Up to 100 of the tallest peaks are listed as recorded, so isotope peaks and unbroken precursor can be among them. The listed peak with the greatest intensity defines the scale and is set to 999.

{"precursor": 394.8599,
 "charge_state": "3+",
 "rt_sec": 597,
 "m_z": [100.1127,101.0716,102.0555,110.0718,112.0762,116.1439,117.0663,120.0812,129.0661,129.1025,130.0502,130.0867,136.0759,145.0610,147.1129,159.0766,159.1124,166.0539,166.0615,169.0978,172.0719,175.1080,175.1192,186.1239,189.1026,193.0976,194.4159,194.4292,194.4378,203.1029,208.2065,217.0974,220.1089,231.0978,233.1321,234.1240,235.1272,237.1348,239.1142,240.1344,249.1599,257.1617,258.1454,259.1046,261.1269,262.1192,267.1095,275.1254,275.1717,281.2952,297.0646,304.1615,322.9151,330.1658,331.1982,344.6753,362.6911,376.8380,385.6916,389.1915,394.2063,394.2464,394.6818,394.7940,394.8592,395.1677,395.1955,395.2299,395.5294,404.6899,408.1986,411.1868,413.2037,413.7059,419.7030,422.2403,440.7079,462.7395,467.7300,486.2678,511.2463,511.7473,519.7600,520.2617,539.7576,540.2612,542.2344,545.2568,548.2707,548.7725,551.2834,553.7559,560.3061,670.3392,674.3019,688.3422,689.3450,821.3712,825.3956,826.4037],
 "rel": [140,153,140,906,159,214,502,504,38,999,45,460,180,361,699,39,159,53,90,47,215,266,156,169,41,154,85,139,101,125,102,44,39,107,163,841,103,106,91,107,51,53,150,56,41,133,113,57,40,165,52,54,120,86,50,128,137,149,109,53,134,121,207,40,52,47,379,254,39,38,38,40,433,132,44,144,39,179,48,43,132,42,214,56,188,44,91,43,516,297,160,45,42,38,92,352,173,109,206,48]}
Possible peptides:
1) SGNVHHQ(+0.98)FQK, probability 0.99
Mods: deamidation on Q7
Calculated monoisotopic mass: 1181.5578 Da
Explained intensity: 56%
Neutral mass: 1181.558 Da
Order not fixed by the main ion series: none
Peak labels:
- immonium Q, 101.0716
- immonium H, 110.0718
- a2, 117.0663
- immonium F, 120.0812
- y1-H2O, 129.1025
- y1-NH3, 130.0867
- b2, 145.0610
- y1, 147.1129
- GN internal, 172.0719
- VH internal, 237.1348
- b5-H2O^2+, 239.1142
- y2-H2O, 257.1617
- y2-NH3, 258.1454
- b3, 259.1046
- HQ(+0.98) internal, 267.1095
- HH internal, 275.1254
- y2, 275.1717
- y5^2+, 344.6753
- precursor^3+, 394.8592
- y6-NH3^2+, 404.6899
- GNVH internal, 408.1986
- y6^2+, 413.2037
- y6^2+ iso1, 413.7059
- y3, 422.2403
- y7^2+, 462.7395
- y8-NH3^2+, 511.2463
- y8-NH3^2+ iso1, 511.7473
- y8^2+, 519.7600
- y8^2+ iso1, 520.2617
- y9-NH3^2+, 539.7576
- y9-NH3^2+ iso1, 540.2612
- HQ(+0.98)FQ internal, 542.2344
- y9^2+, 548.2707
- y9^2+ iso1, 548.7725
- y4, 551.2834
- y5, 688.3422
- y5 iso1, 689.3450
- y6, 825.3956
- y6 iso1, 826.4037

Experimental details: The biological source of the sample is Homo sapiens. Experimental condition: material: saliva; clinical group: healthy; fraction: 5. Proteolytic enzyme: trypsin. Fragmentation: HCD.